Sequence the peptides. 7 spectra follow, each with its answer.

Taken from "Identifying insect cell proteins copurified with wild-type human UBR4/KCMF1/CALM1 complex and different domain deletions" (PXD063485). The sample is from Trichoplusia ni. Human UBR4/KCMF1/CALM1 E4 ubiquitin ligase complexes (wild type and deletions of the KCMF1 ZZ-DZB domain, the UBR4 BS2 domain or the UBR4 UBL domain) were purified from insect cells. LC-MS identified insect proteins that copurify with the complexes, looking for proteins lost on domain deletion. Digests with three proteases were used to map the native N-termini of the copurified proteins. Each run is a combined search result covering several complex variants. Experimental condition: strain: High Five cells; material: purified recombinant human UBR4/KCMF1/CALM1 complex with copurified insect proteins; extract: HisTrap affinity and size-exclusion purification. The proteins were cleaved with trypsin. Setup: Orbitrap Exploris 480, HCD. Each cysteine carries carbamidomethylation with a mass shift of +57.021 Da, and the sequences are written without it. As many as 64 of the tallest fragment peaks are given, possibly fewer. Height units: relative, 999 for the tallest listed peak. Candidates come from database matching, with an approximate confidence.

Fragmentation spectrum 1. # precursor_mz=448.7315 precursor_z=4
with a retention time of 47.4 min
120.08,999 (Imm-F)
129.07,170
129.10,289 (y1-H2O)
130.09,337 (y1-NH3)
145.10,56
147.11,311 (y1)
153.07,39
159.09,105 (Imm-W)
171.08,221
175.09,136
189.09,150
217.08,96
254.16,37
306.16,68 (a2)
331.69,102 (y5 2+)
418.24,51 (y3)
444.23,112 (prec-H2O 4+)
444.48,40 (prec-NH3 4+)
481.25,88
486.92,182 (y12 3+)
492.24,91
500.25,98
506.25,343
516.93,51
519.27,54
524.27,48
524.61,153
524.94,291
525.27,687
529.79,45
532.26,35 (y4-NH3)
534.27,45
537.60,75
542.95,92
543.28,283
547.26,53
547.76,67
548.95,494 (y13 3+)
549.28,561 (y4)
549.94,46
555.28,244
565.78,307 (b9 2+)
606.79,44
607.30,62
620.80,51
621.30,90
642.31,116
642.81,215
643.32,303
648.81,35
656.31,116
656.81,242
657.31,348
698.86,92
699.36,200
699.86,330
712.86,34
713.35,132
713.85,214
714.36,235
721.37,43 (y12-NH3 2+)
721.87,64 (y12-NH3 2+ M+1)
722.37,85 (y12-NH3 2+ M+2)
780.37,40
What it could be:
- FWTRNRPGDLMRDK: high

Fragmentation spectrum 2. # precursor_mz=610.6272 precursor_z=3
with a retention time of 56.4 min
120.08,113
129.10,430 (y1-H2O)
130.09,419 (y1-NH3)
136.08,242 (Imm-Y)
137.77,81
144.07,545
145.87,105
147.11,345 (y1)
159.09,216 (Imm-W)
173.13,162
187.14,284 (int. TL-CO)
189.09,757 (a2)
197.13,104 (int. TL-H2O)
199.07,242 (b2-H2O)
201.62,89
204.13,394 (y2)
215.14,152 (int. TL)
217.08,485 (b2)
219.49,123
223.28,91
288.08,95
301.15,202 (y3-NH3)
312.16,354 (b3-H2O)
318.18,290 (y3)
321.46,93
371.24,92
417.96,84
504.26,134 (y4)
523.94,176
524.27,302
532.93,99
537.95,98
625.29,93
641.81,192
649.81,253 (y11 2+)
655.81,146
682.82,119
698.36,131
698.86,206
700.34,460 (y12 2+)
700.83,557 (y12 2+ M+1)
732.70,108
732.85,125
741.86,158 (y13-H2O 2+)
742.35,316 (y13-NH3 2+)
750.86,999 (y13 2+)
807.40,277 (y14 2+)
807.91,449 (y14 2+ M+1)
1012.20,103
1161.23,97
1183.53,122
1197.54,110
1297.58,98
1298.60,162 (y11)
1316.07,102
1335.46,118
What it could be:
- DTLTTYERSTGTWNGK: very high

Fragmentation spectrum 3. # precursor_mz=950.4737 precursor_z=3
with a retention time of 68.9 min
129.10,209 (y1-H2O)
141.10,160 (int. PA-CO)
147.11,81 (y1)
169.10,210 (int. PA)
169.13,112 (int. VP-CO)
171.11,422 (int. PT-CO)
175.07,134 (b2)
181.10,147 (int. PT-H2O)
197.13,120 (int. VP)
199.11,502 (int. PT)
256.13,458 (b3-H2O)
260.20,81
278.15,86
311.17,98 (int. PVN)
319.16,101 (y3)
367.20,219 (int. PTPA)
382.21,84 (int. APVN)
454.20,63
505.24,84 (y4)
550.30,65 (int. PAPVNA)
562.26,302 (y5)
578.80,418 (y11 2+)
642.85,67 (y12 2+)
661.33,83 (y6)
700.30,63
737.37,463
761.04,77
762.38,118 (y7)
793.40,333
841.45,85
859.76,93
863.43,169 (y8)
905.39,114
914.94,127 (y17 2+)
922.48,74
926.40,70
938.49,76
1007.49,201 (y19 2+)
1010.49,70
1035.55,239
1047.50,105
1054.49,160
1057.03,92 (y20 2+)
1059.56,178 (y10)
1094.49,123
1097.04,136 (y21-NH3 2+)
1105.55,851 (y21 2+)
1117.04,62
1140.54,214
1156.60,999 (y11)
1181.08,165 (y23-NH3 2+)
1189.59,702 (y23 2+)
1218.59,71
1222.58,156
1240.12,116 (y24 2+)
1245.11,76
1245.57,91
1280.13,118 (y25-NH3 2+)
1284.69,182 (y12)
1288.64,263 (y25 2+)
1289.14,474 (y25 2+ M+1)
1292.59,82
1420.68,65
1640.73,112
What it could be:
- SSVPTPAPVNASNNNDKPPVTTVGWGDK: very high

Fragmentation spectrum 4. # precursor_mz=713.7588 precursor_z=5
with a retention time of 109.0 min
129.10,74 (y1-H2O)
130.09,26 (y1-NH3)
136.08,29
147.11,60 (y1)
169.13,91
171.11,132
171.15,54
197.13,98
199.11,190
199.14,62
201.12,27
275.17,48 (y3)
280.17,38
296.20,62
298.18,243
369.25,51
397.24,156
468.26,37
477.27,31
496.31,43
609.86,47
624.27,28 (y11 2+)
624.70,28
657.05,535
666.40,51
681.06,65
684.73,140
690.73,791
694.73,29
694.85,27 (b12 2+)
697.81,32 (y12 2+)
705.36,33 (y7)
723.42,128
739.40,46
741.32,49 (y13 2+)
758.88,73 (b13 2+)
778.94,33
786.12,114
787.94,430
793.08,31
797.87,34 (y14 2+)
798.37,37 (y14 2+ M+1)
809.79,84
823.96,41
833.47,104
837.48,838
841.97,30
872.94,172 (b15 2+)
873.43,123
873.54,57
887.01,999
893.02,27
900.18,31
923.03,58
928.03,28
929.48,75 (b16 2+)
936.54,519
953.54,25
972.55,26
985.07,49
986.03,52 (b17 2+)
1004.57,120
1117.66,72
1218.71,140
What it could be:
- (+42.01)-SAVITRCRVSSEQLDLLLSFM(+15.99)EEHPDFAAGK: high

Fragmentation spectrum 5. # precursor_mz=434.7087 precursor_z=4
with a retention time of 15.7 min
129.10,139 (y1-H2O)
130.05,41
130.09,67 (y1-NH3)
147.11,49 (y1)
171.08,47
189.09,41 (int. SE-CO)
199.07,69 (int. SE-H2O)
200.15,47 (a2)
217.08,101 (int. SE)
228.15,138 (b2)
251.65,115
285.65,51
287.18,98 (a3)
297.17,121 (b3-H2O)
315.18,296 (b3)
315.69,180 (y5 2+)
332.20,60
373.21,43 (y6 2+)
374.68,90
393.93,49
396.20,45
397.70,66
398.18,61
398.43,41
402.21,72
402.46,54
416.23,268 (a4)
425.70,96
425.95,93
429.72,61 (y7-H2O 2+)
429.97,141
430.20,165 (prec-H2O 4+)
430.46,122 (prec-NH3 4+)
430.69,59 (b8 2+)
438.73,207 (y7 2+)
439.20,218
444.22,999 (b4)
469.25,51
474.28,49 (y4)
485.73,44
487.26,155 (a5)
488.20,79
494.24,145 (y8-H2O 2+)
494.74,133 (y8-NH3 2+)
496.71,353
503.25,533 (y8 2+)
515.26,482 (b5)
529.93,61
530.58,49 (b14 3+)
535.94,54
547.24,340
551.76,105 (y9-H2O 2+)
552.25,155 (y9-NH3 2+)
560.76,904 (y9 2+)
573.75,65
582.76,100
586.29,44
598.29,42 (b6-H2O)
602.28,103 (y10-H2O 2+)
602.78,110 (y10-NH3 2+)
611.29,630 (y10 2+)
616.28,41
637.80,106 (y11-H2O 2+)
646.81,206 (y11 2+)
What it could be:
- RASEATDEMDRGRNK: very high

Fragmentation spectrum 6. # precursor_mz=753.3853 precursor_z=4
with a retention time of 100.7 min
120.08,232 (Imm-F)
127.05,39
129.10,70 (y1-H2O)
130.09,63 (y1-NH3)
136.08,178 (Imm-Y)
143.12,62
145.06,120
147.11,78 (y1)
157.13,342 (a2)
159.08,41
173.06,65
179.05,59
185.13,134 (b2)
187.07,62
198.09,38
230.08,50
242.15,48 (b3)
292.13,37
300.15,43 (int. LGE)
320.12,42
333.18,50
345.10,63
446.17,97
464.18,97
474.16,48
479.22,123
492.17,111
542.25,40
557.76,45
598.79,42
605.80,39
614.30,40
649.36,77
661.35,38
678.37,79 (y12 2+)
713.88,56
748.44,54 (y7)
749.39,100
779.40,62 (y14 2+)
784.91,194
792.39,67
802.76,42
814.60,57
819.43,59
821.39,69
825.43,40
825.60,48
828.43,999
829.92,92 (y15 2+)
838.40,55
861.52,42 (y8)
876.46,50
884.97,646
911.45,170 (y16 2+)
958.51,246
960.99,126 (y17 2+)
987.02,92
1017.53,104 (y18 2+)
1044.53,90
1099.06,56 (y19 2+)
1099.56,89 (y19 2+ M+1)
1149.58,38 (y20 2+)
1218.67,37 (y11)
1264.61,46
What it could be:
- ALGELDNTYLVYTSDHGYHLGQFGLVK: high

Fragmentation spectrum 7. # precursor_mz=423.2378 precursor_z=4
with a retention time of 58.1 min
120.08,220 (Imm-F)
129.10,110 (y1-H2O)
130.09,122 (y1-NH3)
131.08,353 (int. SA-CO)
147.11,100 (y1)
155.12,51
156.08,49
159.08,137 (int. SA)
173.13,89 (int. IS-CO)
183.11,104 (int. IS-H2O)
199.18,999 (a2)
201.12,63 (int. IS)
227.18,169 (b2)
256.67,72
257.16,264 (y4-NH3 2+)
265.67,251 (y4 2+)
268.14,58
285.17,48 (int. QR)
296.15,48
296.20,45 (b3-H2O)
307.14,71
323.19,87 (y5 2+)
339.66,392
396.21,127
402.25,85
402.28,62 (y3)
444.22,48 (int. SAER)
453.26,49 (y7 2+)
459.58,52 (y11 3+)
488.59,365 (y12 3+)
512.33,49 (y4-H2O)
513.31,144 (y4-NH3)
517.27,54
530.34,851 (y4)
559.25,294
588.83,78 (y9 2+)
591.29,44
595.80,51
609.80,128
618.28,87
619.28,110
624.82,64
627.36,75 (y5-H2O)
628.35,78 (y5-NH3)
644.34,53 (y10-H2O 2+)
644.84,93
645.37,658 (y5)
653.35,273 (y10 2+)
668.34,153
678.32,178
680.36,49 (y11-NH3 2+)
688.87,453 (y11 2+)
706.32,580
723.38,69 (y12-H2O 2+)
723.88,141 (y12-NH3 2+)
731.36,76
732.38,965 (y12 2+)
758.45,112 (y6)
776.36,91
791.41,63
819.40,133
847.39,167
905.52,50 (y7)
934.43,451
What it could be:
- LISAERDFIDQRVK: very high